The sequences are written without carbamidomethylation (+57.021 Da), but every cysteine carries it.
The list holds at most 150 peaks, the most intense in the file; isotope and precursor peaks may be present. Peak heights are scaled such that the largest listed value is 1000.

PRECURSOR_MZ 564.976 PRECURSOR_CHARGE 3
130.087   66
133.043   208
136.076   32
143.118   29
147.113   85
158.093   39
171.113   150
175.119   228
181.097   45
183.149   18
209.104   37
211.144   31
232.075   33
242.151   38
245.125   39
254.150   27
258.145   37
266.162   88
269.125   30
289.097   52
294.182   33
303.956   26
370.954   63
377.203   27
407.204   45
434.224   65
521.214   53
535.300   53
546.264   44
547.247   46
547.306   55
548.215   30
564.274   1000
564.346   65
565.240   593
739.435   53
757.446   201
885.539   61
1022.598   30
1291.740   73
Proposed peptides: {"IGACPTAHKPLLGTEK": "almost certain, 99%"}
Mods: only the fixed ones
Calculated mass: 1691.9029 Da
Intensity explained: 39%
Protein match: Prosaposin (PSAP, F6YQM5)
Protein positions: 478-493
Peak labels:
147.113: y1 +K
377.203: y3 +TE
434.224: y4 +G
547.306: y5 +L
757.446: y7 +PL
885.539: y8 +K
1022.598: y9 +H
1291.740: y12 +PTA
171.113: b2 +IG
242.151: b3 +A
130.087: y1-NH3
258.145: y2-H2O
209.104: y4-NH3^2+
739.435: y7-H2O
143.118: a2
183.149: internal PL-CO
211.144: internal PL
232.075: internal AC
266.162: internal HK
289.097: internal GAC
407.204: internal PTAH
535.300: internal PTAHK
133.043: immonium C(cam)

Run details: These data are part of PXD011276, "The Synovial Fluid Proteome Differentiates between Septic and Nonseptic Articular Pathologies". Sample: Equus caballus. Recorded for this sample: material: synovial fluid; health: osteoarthritis; extract: ProteoMiner low-abundance protein enrichment, on-bead tryptic digest. Digestion protease: trypsin. These spectra were measured on Q Exactive.